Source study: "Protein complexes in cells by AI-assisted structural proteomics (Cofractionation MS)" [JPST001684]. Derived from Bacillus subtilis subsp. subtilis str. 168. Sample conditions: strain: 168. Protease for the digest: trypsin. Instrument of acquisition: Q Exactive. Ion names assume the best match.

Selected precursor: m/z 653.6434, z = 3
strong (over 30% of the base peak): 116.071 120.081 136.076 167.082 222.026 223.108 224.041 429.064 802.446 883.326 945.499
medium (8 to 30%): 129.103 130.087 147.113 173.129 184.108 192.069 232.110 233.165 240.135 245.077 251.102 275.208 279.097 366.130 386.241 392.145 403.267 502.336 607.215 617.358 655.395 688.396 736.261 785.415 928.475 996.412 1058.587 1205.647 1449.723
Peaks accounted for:
- 147.113: y1 +K
- 275.208: y2 +K
- 403.267: y3 +Q
- 502.336: y4 +V
- 617.358: y5 +D
- 688.396: y6 +A
- 802.446: y7 +N
- 945.499: y8 +E(+14.02)
- 1058.587: y9 +L
- 1205.647: y10 +F
- 1449.723: y12 +DE
- 129.103: y1-H2O
- 130.087: y1-NH3
- 386.241: y3-NH3
- 785.415: y7-NH3
- 928.475: y8-NH3
- 607.215: b5-H2O
- 736.261: b6-H2O
- 883.326: b7-H2O
- 996.412: b8-H2O
- 232.110: a2
- 223.108: int. SY-CO
- 245.077: int. DE
- 251.102: int. SY
- 279.097: int. YD
- 366.130: int. SYD
- 392.145: int. DEF
- 120.081: F immonium
- 136.076: Y immonium
Plausible peptides:
- QMSYDEFLE(+14.02)NADVQKK (90%)
Modified residues: methylation on E9 | Precursor mass error: -0.4 ppm | Intensity explained: 65% | Backbone bonds with an ion: 11 of 15 | Protein: Uncharacterized ABC transporter ATP-binding protein YkpA (ykpA, O31716) | Residues: 518-533 | Observed mass: 1957.908 Da | Residues whose order the peaks leave open: Q1-Y4, D5-E6